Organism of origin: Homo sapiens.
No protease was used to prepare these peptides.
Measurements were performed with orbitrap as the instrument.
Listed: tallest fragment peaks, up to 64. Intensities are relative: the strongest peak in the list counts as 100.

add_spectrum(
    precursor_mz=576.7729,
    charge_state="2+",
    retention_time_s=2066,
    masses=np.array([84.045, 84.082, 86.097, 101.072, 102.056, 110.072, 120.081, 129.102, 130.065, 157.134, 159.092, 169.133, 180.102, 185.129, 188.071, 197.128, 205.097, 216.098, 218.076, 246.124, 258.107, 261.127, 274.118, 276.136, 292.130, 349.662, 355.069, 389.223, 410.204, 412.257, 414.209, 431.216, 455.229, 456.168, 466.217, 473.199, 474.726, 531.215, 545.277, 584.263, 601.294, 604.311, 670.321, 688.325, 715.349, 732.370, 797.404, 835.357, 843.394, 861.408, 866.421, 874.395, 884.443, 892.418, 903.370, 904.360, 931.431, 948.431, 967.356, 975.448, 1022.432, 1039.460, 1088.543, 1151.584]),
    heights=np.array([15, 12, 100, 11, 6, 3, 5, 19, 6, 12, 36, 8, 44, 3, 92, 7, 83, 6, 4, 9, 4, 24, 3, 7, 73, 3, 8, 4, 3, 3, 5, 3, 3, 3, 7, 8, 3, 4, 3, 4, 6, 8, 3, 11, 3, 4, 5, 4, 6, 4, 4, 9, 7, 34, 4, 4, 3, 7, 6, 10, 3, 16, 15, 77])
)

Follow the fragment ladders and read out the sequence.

The precursor ion at m/z 576.7729 carries charge 2+, so its neutral mass is 1151.531 Da.

The y ions, taken from the C-terminus, build up from water plus a proton (19.018):
y1 205.097: +186.079 = W
y2 292.130: +87.033 = S
y(n) 892.418: +600.288 = a gap, left open
y(n) 1039.460: +147.042 = M(+15.99)
Whole peptide (MH+) minus the last y ion: 113.08 = L/I

The b ions, taken from the N-terminus, build up from a proton (1.007):
b2 261.127: +260.120 = possibly L/I + M(+15.99), or P + Y (order not shown)
b3 389.223: +128.096 = K
b5 604.311: +215.088 = possibly N + T, or Q + S (order not shown)
b6 732.370: +128.059 = Q
b7 861.408: +129.038 = E
Spacing between the final b ion and MH+ minus water: 273.12 = possibly S + W (order not shown)

From these steps alone: LM(ox)K{215.088}QESW. Any L could be I.

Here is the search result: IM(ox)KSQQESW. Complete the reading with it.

The gap of 215.088 is SQ, calculated 215.091.
Total: 1151.528 Da calculated, 1151.531 Da from the precursor.

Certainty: firm, 99%
Fragment ions:
mz,ion
86.10,imm(L/I)
205.10,y1
292.13,y2
159.09,imm(W)
892.42,y7
261.13,b2
1039.46,y8
84.05,imm(E-H2O)
84.08,imm(K-NH3)
101.07,imm(Q)
975.45,y8-CH4SO
874.40,y7-H2O
604.31,b5
473.20,internal-SQQE
197.13,b2-CH4SO
884.44,b8-CH4SO
466.22,b8-NH3 2+
276.14,internal-M(ox)K
843.39,b7-H2O
216.10,internal-SQ
102.06,imm(E)
258.11,internal-QE
861.41,b7
732.37,b6
389.22,b3
531.22,y4-H2O
1022.43,y8-NH3
412.26,b4-CH4SO
715.35,b6-NH3
274.12,y2-H2O
931.43,b8-NH3
474.73,b8 2+
431.22,b7 2+